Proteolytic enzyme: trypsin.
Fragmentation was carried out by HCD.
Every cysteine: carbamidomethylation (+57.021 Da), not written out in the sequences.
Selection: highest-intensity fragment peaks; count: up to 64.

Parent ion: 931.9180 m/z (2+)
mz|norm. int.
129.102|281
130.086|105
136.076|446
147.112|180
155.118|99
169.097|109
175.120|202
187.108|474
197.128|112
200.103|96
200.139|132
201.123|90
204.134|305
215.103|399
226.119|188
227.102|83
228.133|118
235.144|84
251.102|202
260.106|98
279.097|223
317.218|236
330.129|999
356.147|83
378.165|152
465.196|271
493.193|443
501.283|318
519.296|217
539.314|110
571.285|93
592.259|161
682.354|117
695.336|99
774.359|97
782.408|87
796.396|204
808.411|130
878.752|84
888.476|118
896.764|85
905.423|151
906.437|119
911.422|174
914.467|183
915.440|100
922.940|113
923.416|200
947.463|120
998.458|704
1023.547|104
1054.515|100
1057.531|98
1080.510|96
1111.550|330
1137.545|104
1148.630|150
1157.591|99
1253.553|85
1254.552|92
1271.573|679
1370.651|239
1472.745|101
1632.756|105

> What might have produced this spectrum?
{"DVDYVCISDNYW(ox)LGK": "90%"}

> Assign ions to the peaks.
{"147.112": "y1", "204.134": "y2", "317.218": "y3", "519.296": "y4", "682.354": "y5", "796.396": "y6", "911.422": "y7", "998.458": "y8", "1111.550": "y9", "1271.573": "y10", "1370.651": "y11", "215.103": "b2", "330.129": "b3", "493.193": "b4", "592.259": "b5", "129.102": "y1-H2O", "130.086": "y1-NH3", "501.283": "y4-H2O", "1253.553": "y10-H2O", "1254.552": "y10-NH3", "187.108": "a2", "465.196": "a4", "201.123": "int(IS)", "251.102": "int(DY-CO)", "260.106": "int(VC)", "279.097": "int(DY)", "378.165": "int(VDY)", "136.076": "imm Y"}

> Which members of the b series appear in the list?
b2, b3, b4 and b5.

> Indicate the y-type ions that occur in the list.
y1, y2, y3, y4, y5, y6, y7, y8, y9, y10 and y11.

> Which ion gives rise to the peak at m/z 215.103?
m/z 215.103 is b2: the first 2 residues (DV), charge 1+.